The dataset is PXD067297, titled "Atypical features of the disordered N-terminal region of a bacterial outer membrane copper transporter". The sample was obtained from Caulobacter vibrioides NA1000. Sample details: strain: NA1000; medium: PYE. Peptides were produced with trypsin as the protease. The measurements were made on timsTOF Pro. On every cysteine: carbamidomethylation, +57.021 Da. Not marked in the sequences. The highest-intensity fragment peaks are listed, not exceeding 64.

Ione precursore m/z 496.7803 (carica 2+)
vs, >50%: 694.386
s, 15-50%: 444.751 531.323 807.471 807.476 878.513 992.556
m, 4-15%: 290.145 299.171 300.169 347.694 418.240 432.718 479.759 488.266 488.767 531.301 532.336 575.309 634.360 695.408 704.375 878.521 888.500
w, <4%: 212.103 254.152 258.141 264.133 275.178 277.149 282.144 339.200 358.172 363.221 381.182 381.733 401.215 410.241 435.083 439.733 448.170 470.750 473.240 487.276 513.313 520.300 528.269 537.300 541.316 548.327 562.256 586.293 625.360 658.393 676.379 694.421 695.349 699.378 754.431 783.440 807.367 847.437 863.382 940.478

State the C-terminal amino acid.
Arginine, R.

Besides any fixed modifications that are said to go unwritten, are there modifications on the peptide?
No, none to report.

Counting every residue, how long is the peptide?
The peptide has 8 residues.

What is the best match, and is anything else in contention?
NALYLKDR (99%)

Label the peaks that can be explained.
  290.15 y2+ +DR
  418.24 y3+ +K
  531.32 y4+ +L
  694.39 y5+ +Y
  347.69 y5++
  807.47 y6+ +L
  878.51 y7+ +A
  299.17 b3+ +NAL
  401.22 y3-NH3+
  513.31 y4-H2O+
  676.38 y5-H2O+
  282.14 b3-NH3+
  488.27 precursor-NH3++
  992.56 precursor+
  488.77 precursor-NH3++ isotope